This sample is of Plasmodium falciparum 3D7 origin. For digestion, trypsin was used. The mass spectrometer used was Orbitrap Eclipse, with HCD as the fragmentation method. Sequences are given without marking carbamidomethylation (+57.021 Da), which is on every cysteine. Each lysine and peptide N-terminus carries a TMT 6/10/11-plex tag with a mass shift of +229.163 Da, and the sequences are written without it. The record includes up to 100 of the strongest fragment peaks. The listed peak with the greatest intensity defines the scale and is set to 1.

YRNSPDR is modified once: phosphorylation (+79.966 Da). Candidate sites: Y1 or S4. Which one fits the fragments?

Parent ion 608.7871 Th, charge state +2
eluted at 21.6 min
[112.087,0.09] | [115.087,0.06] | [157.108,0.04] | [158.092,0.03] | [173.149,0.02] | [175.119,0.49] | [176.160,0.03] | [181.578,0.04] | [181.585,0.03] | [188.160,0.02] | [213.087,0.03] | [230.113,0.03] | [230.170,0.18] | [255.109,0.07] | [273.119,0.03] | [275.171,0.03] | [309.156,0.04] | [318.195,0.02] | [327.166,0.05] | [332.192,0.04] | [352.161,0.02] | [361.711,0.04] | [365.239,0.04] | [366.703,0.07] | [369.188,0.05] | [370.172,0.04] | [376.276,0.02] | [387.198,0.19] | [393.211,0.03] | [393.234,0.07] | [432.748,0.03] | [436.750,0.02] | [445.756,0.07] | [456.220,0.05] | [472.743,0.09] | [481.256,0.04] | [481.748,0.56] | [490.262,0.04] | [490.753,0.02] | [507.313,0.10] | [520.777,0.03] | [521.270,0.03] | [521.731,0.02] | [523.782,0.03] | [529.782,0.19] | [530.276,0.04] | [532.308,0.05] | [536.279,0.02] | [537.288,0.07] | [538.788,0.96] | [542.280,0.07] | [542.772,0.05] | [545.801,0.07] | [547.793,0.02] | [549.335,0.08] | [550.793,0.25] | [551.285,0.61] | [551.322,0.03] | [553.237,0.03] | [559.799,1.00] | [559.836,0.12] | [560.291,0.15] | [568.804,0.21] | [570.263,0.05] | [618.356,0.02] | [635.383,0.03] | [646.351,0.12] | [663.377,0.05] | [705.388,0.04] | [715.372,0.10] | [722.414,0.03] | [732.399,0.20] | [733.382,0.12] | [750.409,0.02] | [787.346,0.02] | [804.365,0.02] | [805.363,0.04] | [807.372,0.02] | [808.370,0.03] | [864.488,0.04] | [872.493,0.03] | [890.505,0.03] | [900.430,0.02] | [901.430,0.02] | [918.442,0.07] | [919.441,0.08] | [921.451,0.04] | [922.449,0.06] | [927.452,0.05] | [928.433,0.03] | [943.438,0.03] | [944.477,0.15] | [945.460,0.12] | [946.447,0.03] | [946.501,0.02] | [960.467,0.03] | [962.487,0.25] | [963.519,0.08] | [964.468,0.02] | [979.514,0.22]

The site turns out to be S4: YRNS[Phospho]PDR. The ions b1 at 393.234, b2 at 549.335 and b3 at 663.377 fit S4 and not Y1.

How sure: near certain
What each peak is: imm. R-17 112.087 | y1-18 157.108 | y1-17 158.092 | y1 175.119 | intact tag 230.170 | y2-17 273.119 | a1 365.239 | b4-98^2+ 366.703 | y3-18 369.188 | y3-17 370.172 | y3 387.198 | b1 393.234 | y4-98 456.220 | b6-98^2+ 472.743 | b6^2+ 521.731 | b2-17 532.308 | b2 549.335 | precursor-98^2+ 559.799 | y5-98 570.263 | a3 635.383 | b3-17 646.351 | b3 663.377 | b4-98 732.399 | b6-98 944.477